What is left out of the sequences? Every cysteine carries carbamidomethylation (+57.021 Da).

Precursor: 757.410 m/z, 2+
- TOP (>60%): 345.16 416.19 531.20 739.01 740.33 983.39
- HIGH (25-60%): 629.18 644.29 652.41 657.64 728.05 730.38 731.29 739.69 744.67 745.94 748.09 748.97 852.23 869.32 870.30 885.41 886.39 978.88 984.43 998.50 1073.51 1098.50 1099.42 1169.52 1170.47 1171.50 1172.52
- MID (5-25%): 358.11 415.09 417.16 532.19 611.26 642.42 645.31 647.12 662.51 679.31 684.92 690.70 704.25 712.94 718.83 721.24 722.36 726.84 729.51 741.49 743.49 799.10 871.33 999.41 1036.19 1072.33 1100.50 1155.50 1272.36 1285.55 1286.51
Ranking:
  VDEATLQLLDAPTK (prob. 99%)
Modified residues: none
Bond coverage: 7 of 13
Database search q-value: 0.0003
Measured neutral mass: 1512.805 Da
Assignments: y3 = 345.16, y4 = 416.19, y5 = 531.20, y6 = 644.29, y8 = 885.41, y9 = 998.50, y10 = 1099.42, b4 = 415.09, b6 = 629.18, b9 = 983.39, b10 = 1098.50, b11 = 1169.52, b6-H2O = 611.26, parent-H2O²⁺ = 748.09, y4 M+1 = 417.16, y5 M+1 = 532.19, b9 M+1 = 984.43, y10 M+1 = 1100.50

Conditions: The proteins underwent trypsin digestion. Fragmentation technique: CID. Fragment masses are of low resolution, good to about 0.5 m/z.